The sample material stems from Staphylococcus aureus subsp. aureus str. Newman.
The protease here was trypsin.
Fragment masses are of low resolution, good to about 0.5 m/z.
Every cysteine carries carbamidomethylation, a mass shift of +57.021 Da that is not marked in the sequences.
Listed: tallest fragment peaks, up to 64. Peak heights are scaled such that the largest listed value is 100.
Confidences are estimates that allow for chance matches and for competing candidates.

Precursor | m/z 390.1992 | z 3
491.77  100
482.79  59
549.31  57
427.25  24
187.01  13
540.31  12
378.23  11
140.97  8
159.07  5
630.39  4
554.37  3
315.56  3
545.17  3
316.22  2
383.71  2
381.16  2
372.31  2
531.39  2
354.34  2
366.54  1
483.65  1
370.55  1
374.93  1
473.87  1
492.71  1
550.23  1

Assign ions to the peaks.
m/z 630.39: y5
m/z 315.56: y5++
m/z 383.71: y6++
m/z 427.25: y7++
m/z 491.77: y8++
m/z 549.31: y9++
m/z 187.01: b2
m/z 316.22: b3
m/z 482.79: y8-H2O++
m/z 540.31: y9-H2O++
m/z 159.07: a2

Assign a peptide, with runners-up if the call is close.
ADESK[Label:13C(6)15N(2)]FEQAK[Label:13C(6)15N(2)]
Match probability: 0.99

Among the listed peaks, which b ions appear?
b2 and b3.